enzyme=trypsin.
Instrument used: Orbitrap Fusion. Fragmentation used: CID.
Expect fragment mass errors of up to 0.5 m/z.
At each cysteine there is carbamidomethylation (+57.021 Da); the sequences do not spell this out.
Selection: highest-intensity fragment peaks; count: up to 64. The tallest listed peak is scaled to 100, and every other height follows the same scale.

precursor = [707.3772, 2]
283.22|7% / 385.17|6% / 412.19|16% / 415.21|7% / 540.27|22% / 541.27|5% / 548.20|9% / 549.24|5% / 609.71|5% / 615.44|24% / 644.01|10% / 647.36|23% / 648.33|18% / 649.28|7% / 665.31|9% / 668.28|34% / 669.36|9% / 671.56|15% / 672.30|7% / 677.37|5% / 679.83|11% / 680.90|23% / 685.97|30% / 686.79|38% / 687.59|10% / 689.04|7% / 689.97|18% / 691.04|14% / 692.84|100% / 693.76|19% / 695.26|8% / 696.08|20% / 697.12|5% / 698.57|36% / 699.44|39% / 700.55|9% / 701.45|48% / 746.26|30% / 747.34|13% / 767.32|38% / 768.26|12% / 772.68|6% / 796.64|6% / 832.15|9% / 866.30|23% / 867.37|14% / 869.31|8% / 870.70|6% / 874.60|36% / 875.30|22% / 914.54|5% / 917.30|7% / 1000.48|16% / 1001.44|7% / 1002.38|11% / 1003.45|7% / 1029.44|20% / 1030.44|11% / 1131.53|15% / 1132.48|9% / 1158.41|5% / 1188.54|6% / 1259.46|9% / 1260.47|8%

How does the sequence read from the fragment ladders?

Precursor m/z 707.3772, charge 2+, neutral mass 1412.740 Da.

From the C-terminus, the y series, with water plus one proton (19.018) as its origin:
y? 283.22: +264.20 = a gap that could be T + Y
y? 412.19: +128.97 = E
y? 540.27: +128.08 = K/Q
y? 668.28: +128.01 = K/Q
y? 767.32: +99.04 = V
y? 866.30: +98.98 = V
y? 1029.44: +163.14 = Y
y? 1158.41: +128.97 = E
Going from the last y ion to the whole peptide (MH+): 255.34 = a gap that could be R + V

The b ladder begins at 1.007 (a proton) and is read from the N-terminus:
b? 385.17: +384.16 = an open gap
b? 548.20: +163.03 = Y
b? 647.36: +99.16 = V
b? 746.26: +98.90 = V
b? 874.60: +128.34 = K/Q
b? 1002.38: +127.78 = K/Q
b? 1131.53: +129.15 = E
b? 1188.54: +57.01 = G
b? 1259.46: +70.92 = A
Going from the last b ion to the whole peptide (MH+ minus water): 136.28 = an open gap

Result: [255.34 Da]EYVV(K/Q)(K/Q)EGA[136.28 Da], incomplete where a mass is shown.

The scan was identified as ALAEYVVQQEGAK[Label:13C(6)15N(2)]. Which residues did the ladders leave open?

255.34 Da is ALA, whose residues add up to 255.158.
136.28 Da is K[Label:13C(6)15N(2)], whose residues add up to 136.109.
The peptide's calculated mass is 1412.739 Da.

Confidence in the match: near certain
Matched peaks: 283.22 = y3, 412.19 = y4, 540.27 = y5, 668.28 = y6, 767.32 = y7, 866.30 = y8, 1029.44 = y9, 1158.41 = y10, 615.44 = y11++, 385.17 = b4, 548.20 = b5, 647.36 = b6, 746.26 = b7, 874.60 = b8, 1002.38 = b9, 1131.53 = b10, 1188.54 = b11, 1259.46 = b12, 698.57 = parent-H2O++, 541.27 = y5 isotope, 669.36 = y6 isotope, 747.34 = b7 isotope, 768.26 = y7 isotope, 867.37 = y8 isotope, 1003.45 = b9 isotope, 1030.44 = y9 isotope, 1132.48 = b10 isotope, 1260.47 = b12 isotope